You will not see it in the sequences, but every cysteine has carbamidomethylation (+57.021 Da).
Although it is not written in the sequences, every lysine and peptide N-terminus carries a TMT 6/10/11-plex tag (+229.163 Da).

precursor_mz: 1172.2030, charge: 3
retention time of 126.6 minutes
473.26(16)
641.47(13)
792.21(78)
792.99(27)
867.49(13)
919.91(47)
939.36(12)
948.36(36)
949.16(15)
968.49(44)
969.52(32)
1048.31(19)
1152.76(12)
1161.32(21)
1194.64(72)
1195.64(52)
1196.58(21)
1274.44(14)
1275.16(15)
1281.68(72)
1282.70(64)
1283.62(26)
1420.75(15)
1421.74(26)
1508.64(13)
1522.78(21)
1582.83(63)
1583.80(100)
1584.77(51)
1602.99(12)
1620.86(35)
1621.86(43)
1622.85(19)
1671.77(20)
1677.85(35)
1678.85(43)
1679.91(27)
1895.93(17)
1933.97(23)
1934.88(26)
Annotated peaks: y10 at 1281.68; y10²⁺ at 641.47; y13 at 1582.83; y13²⁺ at 792.21; y16²⁺ at 919.91; y17²⁺ at 948.36; y19²⁺ at 1048.31; y21²⁺ at 1161.32; y23²⁺ at 1274.44; b3 at 473.26; b6 at 867.49; b7 at 968.49; b9 at 1194.64; b11 at 1420.75; b13 at 1620.86; b14 at 1677.85; b7+i at 969.52; b9+i at 1195.64; y10+i at 1282.70; b13+i at 1621.86; b14+i at 1678.85
Sequences that fit:
1. GADSFCTPEPESLGPGTPGFPEQEEDELHR [0.90]
Calculated mass: 3513.5833 Da; Mass error: +1.1 ppm; Intensity explained: 63%; Protein: Anion exchange protein 2 (SLC4A2, P04920); Protein positions: 11-40; Protein's organism: Homo sapiens; Observed mass: 3513.587 Da; Order not fixed by the main ion series: G1-D3, S4-C6, P8-E9, P10-E11, S12-L13, P15-T17, P18-F20, P21-R30

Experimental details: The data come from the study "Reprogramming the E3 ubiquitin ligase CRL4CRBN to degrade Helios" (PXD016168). Biological source: Homo sapiens. Sample details: run type: fraction series; strain: Jurkat; material: cells; health: T-cell acute lymphoblastic leukemia cell line; time: 4 hours; tmt channels: vehicle (DMSO) x3, ALV1 1 µM, ALV2 1 µM; fraction: 16. Digestion was done with trypsin. The peptide ions were fragmented by CID; the mass spectrometer was Orbitrap Fusion Lumos. The fragment scans are low resolution (about ±0.5 m/z).